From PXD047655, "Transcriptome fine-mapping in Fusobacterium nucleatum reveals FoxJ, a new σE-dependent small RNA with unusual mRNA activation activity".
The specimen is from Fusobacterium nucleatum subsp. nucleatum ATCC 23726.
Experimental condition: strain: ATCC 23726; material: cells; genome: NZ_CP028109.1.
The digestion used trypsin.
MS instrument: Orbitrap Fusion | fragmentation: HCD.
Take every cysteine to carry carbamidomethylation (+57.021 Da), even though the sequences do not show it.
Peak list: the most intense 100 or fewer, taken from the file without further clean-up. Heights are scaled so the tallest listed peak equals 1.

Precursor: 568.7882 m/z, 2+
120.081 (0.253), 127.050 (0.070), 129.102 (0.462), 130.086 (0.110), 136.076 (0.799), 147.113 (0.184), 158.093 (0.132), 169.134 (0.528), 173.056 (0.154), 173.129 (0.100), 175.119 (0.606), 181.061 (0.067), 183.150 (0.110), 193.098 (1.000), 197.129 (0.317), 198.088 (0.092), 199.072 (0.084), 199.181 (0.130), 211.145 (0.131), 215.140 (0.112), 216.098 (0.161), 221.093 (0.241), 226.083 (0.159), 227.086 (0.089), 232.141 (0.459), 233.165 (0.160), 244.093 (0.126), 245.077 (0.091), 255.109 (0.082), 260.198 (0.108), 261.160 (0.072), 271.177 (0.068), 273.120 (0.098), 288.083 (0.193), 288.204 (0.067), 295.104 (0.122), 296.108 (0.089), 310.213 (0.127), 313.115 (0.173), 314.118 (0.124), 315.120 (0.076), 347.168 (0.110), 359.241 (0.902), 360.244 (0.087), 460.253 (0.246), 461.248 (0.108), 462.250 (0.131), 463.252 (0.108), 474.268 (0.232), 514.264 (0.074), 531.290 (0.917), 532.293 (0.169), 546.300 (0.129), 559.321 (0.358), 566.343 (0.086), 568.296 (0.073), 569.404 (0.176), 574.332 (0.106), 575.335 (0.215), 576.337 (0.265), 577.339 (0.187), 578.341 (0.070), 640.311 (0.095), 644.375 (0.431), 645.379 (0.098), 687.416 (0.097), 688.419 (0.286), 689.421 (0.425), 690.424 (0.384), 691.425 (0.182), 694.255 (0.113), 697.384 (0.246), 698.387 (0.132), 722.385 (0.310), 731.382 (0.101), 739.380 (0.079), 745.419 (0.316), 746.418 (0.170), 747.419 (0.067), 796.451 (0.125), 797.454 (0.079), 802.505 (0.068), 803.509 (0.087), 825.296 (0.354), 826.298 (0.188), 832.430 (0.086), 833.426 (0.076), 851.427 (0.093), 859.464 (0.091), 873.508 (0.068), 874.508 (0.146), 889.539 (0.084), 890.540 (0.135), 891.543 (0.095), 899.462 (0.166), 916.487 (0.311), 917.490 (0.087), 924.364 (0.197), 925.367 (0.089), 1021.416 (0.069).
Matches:
1. GYGNTLGN[Deamidated]ALR (99%)
Modifications: deamidation on N8
Elemental formula: C48H77N15O17
Bonds covered: 9 of 10
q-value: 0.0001
Protein's organism: Fusobacterium nucleatum
Order not shown by the fragments: G1-Y2
Peak identities: imm. Y 136.08, y1-NH3 158.09, y1 175.12, a2 193.10, b2 221.09, internal-GN[Deamidated]A 244.09, internal-GNT-H2O 255.11, y2-NH3 271.18, internal-GNT 273.12, y2 288.20, y3 359.24, y3 M+1 360.24, y4 474.27, y5-NH3 514.26, y5 531.29, y5 M+1 532.29, y6 644.38, y6 M+1 645.38, y7 745.42, y7 M+1 746.42, y7 M+2 747.42, y8 859.46, y9-NH3 899.46, y9 916.49, y9 M+1 917.49